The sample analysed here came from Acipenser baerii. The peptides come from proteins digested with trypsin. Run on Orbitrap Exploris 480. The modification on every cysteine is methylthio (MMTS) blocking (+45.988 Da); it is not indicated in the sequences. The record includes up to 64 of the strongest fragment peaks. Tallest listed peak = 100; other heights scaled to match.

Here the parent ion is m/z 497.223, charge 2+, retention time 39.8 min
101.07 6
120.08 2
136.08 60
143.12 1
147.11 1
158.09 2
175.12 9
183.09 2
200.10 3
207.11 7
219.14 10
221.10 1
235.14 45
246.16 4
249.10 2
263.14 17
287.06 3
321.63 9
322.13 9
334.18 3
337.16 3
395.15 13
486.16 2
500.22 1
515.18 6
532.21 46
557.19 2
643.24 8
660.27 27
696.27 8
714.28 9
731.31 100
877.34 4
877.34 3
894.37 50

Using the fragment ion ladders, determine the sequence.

The precursor is at m/z 497.223, its charge is 2+, and its neutral mass is 992.431 Da.

y ladder, read from the C-terminal end, beginning with water plus a proton (19.018):
y1 175.12: +156.10 = R
y2 246.16: +71.04 = A
y3 395.15: +148.99 = C(+45.99)
y4 532.21: +137.06 = H
y5 660.27: +128.06 = Q
y6 731.31: +71.04 = A
y7 894.37: +163.06 = Y
The gap from the last y ion to the whole peptide (MH+) is 99.07, which corresponds to V

b ladder, read from the N-terminal end, beginning with a proton (1.007):
b2 263.14: +262.13 = a gap that could be V + Y
b3 334.18: +71.04 = A

The matched peptide reads VYAQHCAR and has a calculated mass of 992.432 Da.

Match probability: 99%
Annotated peaks:
m/z 101.07: Imm-Q
m/z 136.08: Imm-Y
m/z 158.09: y(1)-NH3
m/z 175.12: y(1)
m/z 200.10: internal AQ
m/z 235.14: a(2)
m/z 246.16: y(2)
m/z 263.14: b(2)
m/z 287.06: internal HC
m/z 322.13: y(5)-NH3²⁺
m/z 334.18: b(3)
m/z 337.16: internal AQH
m/z 395.15: y(3)
m/z 486.16: internal AQHC
m/z 500.22: internal YAQH
m/z 515.18: y(4)-NH3
m/z 532.21: y(4)
m/z 643.24: y(5)-NH3
m/z 660.27: y(5)
m/z 714.28: y(6)-NH3
m/z 731.31: y(6)
m/z 877.34: y(7)-NH3
m/z 894.37: y(7)